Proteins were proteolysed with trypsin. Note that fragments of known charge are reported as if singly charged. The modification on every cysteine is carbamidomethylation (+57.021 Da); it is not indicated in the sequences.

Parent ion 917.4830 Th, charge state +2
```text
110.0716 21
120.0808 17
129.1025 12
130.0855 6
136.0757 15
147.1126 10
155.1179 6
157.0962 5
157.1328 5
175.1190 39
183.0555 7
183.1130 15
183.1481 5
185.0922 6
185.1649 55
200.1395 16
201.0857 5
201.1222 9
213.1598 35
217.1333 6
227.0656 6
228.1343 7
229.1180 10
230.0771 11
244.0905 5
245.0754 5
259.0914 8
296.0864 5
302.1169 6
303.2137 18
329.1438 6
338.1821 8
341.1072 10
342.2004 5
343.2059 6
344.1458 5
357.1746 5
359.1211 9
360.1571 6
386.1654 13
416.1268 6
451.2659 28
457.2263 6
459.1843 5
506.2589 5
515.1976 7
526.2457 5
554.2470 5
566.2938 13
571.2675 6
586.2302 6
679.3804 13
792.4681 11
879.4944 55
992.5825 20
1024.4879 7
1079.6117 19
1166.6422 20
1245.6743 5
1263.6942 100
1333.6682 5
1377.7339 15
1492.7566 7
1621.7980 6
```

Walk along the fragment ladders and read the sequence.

Precursor m/z = 917.4830, charge = 2+, neutral mass = 1832.951 Da.

Take water plus a proton (19.018) as the start and read the y series from the C-terminus:
y1 175.1190: +156.1012 = R
y2 338.1821: +163.0631 = Y
y3 451.2659: +113.0838 = L/I
y4 566.2938: +115.0279 = D
y5 679.3804: +113.0866 = L/I
y6 792.4681: +113.0877 = L/I
y7 879.4944: +87.0263 = S
y8 992.5825: +113.0881 = L/I
y9 1079.6117: +87.0292 = S
y10 1166.6422: +87.0305 = S
y11 1263.6942: +97.0520 = P
y12 1377.7339: +114.0397 = N
y13 1492.7566: +115.0227 = D
y14 1621.7980: +129.0414 = E
Interval from the last y ion to the full peptide (MH+): 212.16 = perhaps L/I + V (order unknown)

The b series is read from the N-terminus and starts from a proton (1.007):
b2 213.1598: +212.1525 = perhaps L/I + V (order unknown)
b3 342.2004: +129.0406 = E
b4 457.2263: +115.0259 = D
b5 571.2675: +114.0412 = N

The steps fix <gap 212.1525>EDNPSSLSLLDLYR, where a mass stands for residues that they leave open. L = Leu or Ile.

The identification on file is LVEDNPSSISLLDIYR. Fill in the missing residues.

212.1525: LV, 212.152 by calculation
The whole peptide comes to 1832.952 Da, against 1832.951 measured.

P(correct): 99%
Fragment matches:
immonium Y: 136.0757
internal-PS-CO: 157.0962
y1: 175.1190
internal-SI-H2O: 183.1130
internal-PS: 185.0922
a2: 185.1649
internal-SI: 201.1222
b2: 213.1598
internal-ED-H2O: 227.0656
internal-VE: 229.1180
internal-DN: 230.0771
internal-ED: 245.0754
y2: 338.1821
internal-EDN-H2O: 341.1072
b3: 342.2004
internal-VED: 344.1458
internal-EDN: 359.1211
internal-NPSS: 386.1654
y3: 451.2659
b4: 457.2263
b5-NH3: 554.2470
y4: 566.2938
b5: 571.2675
y5: 679.3804
y6: 792.4681
y7: 879.4944
y8: 992.5825
b10-H2O: 1024.4879
y9: 1079.6117
y10: 1166.6422
y11-H2O: 1245.6743
y11: 1263.6942
y12: 1377.7339
y13: 1492.7566
y14: 1621.7980